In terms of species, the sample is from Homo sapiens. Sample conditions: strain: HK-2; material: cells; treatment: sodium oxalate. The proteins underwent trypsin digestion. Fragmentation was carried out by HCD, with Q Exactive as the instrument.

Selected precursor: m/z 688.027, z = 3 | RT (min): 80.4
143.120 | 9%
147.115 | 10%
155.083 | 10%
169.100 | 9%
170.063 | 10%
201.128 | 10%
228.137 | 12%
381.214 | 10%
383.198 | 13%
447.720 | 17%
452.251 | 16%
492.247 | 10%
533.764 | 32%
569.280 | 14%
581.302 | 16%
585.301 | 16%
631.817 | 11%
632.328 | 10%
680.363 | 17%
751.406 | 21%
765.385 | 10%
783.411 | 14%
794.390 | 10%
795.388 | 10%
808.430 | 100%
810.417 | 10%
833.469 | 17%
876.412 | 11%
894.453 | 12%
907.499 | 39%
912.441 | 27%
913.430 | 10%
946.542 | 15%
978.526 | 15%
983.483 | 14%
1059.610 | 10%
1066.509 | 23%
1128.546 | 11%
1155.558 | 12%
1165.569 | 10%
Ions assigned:
- y1, 147.115
- b2, 169.100
- internal AVG, 228.137
- y3, 381.214
- y4, 452.251
- y5, 581.302
- b6, 585.301
- y13-NH3^2+, 631.817
- y6, 680.363
- y7, 751.406
- b8-H2O, 765.385
- b8, 783.411
- y8, 808.430
- y9, 907.499
- b9, 912.441
- y10, 978.526
- b10, 983.483
- b11-H2O, 1066.509
- b12, 1155.558
Match: APITSDPTEATAVGAVEASFK
Certainty: high
Mods: none
Matched intensity: 60%
Bond coverage: 14 of 20
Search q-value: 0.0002
From protein: Pyruvate kinase PKM (PKM, P14618)
Residues: 402-422
Taxon: Homo sapiens
Measured neutral mass: 2061.059 Da
Termini: one end was not made by the enzyme
Stretches of unproven order: A1-P2, I3-D6, P7-T8, S19-F20